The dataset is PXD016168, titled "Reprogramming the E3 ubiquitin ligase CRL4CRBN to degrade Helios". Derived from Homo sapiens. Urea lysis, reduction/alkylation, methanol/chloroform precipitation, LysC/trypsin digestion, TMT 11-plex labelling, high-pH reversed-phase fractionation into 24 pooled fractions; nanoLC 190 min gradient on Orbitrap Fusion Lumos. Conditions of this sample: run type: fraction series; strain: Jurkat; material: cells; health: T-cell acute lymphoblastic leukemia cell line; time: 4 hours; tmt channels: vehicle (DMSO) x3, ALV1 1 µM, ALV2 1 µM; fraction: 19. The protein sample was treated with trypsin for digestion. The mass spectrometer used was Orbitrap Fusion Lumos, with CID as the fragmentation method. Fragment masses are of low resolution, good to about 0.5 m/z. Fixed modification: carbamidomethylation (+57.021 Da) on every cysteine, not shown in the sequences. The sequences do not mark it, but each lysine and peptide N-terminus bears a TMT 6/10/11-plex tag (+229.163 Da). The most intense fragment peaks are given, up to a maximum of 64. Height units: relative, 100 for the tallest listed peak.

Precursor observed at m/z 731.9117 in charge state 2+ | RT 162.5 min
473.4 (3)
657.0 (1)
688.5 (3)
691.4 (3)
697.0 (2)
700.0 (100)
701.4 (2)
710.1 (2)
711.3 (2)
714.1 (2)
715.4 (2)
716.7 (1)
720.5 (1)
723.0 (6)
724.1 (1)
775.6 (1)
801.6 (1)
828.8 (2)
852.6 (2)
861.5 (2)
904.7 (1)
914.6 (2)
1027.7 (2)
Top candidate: DTLELLLM(ox)NR
Certainty: 90%
Modifications: oxidation on M8
Elemental formula: C60[13C]4H112N15[15N]O20S
Theoretical neutral mass: 1461.8064 Da
Share of listed intensity explained: 8%
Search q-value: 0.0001
Source protein: Ankyrin repeat domain-containing protein 49 (ANKRD49, Q8WVL7)
Taxon: Homo sapiens
Measured neutral mass: 1461.809 Da
Order not fixed by the main ion series: D1-E4, L7-R10
What each peak is:
ion	m/z
b4	688.5
precursor-H2O^2	723.0
b6	914.6